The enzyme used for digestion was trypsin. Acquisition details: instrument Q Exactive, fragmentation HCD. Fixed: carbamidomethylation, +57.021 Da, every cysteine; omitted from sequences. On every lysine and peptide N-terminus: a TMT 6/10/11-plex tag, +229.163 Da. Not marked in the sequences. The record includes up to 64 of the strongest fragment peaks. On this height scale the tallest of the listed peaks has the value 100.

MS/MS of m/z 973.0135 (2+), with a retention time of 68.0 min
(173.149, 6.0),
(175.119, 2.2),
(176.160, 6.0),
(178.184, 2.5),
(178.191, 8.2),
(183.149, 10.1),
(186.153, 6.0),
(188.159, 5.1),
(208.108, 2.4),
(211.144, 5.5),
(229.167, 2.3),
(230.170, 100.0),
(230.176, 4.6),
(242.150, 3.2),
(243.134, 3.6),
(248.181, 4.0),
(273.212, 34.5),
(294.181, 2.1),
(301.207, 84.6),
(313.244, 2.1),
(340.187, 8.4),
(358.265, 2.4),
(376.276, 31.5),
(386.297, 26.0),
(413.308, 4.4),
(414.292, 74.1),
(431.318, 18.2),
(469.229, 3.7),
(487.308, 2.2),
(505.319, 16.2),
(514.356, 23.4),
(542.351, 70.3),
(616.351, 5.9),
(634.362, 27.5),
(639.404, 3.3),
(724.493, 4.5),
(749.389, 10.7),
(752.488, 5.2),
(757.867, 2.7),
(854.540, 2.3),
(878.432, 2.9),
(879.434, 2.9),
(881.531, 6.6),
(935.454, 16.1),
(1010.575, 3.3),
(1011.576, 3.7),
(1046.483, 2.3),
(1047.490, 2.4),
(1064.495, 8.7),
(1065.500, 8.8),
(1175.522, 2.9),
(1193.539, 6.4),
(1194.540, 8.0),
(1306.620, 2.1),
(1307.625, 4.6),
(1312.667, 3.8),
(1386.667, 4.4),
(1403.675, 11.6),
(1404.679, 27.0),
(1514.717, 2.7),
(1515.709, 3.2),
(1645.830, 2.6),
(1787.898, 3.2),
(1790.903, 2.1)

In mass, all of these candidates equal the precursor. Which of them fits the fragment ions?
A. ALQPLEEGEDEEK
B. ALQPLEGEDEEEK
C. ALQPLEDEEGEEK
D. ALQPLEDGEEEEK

Candidate A. b and y ions that find a matching peak: 17 for A, 14 for B, 13 for C and 13 for D.

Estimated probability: 0.99
Peak assignments:
183.15	int PL-CO
211.14	int PL
230.17	tag ion
242.15	int LQ
243.13	int LE
273.21	a1
301.21	b1
340.19	int PLE
358.27	y1-H2O
376.28	y1
386.30	a2
414.29	b2
469.23	int PLEE
487.31	y2-H2O
505.32	y2
514.36	a3
542.35	b3
616.35	y3-H2O
634.36	y3
639.40	b4
724.49	a5
749.39	y4
752.49	b5
878.43	y5
879.43	y5 M+1
881.53	b6
935.45	y6
1010.58	b7
1011.58	b7 M+1
1046.48	y7-H2O
1047.49	y7-H2O M+1
1064.50	y7
1065.50	y7 M+1
1175.52	y8-H2O
1193.54	y8
1194.54	y8 M+1
1306.62	y9
1403.68	y10
1514.72	y11-NH3
1515.71	y11-NH3 M+1